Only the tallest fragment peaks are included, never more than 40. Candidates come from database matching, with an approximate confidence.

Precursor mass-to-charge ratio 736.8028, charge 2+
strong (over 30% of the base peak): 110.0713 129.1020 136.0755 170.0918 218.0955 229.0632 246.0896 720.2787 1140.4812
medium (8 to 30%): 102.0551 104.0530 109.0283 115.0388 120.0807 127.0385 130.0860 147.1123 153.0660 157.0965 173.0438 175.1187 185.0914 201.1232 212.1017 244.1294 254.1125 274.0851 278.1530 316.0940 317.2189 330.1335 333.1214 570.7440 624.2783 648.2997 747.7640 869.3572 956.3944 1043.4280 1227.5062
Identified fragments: 104.0530 [imm. M] | 129.1020 [y_1-H2O] | 130.0860 [y_1-NH3] | 147.1123 [y_1] | 157.0965 [internal SP-CO] | 185.0914 [internal SP] | 218.0955 [a_2] | 229.0632 [b_2-NH3] | 246.0896 [b_2] | 278.1530 [y_2] | 316.0940 [b_3-NH3] | 333.1214 [b_3] | 570.7440 [y_10^2] | 624.2783 [y_5] | 869.3572 [y_7] | 956.3944 [y_8] | 1043.4280 [y_9] | 1140.4812 [y_10] | 1227.5062 [y_11]
Rank 1: NMSPSSMNTNMMK - 99%
Modified residues: none
Molecular formula: C56H97N17O21S4
Mass error: -1.2 ppm
Intensity explained: 52%
Backbone bonds with an ion: 8 of 12
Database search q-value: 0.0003
Protein match: Dynamin-like protein (PF3D7_1145400, Q8IHR4)
Neutral mass: 1471.591 Da
Order not fixed by the main ion series: N1-M2, M7-N8, T9-M11

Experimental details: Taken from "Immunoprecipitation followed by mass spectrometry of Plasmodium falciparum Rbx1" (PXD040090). Sample from Plasmodium falciparum 3D7. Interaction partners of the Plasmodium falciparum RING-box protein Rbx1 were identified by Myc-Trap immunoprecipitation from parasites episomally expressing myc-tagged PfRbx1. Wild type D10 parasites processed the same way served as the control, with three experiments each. Experimental condition: genotype: episomal PfRbx1-myc expression; treatment: Myc-Trap immunoprecipitation; extract: anti-Myc immunoprecipitate eluate. The protease used was trypsin. Peptides were fragmented with HCD and the spectra were recorded on Q Exactive HF.